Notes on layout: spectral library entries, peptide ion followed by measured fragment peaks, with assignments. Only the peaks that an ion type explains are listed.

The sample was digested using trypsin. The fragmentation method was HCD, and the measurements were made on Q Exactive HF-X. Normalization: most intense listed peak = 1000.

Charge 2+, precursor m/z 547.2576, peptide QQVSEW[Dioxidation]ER
1. 101.073 132 [a1]
2. 175.122 282 [y1]
3. 239.117 263 [b2-18]
4. 240.101 494 [b2-17]
5. 257.128 822 [b2]
6. 304.167 67 [y2]
7. 328.203 210 [a3]
8. 338.187 62 [b3-18]
9. 339.172 59 [b3-17]
10. 356.195 152 [b3]
11. 505.207 95 [y3-17]
12. 522.237 173 [y3]
13. 538.251 1000 [p-18^2]
14. 651.282 173 [y4]
15. 720.309 51 [y5-18]
16. 738.312 932 [y5]
17. 837.385 590 [y6]
Conf.: 0.90

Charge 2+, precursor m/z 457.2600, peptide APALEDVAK
1. 129.104 644 [y1-18]
2. 130.088 83 [y1-17]
3. 141.104 562 [a2]
4. 147.115 165 [y1]
5. 157.136 62 [int. AL-28]
6. 169.099 507 [b2]
7. 185.131 49 [int. AL]
8. 218.153 129 [y2]
9. 240.138 108 [b3]
10. 282.185 60 [int. PAL]
11. 317.223 125 [y3]
12. 358.165 54 [int. LED]
13. 411.231 38 [int. PALE]
14. 421.740 1000 [y8^2]
15. 432.251 91 [y4]
16. 526.257 89 [int. PALED]
17. 561.295 186 [y5]
18. 674.381 380 [y6]
19. 696.364 45 [b7]
20. 745.419 666 [y7]
21. 842.472 105 [y8]
Conf.: 0.99

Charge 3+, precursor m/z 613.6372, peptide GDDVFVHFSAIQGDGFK
1. 101.073 309 [Imm-Q]
2. 110.073 542 [Imm-H]
3. 120.083 634 [Imm-F]
4. 129.104 211 [y1-18]
5. 130.088 121 [y1-17]
6. 145.063 450 [a2]
7. 147.115 291 [y1]
8. 173.058 836 [b2]
9. 187.110 315 [int. DV-28]
10. 215.105 130 [int. DV]
11. 231.065 152 [int. DD]
12. 237.138 232 [int. VH]
13. 288.086 1000 [b3]
14. 351.207 503 [y3]
15. 362.175 204 [int. DVF]
16. 384.209 468 [int. FVH]
17. 523.257 566 [y5]
18. 595.290 164 [y11-17^2]
19. 603.807 883 [y11^2]
20. 633.306 154 [y6-18]
21. 634.293 419 [y6-17]
22. 651.317 438 [y6]
23. 653.343 168 [y12^2]
24. 726.877 456 [y13^2]
25. 764.402 278 [y7]
26. 776.410 193 [y14^2]
27. 833.926 243 [y15^2]
28. 835.438 226 [y8]
29. 922.475 525 [y9]
30. 1057.495 115 [b10-18]
31. 1069.546 593 [y10]
32. 1075.494 134 [b10]
33. 1206.607 229 [y11]
Conf.: 0.99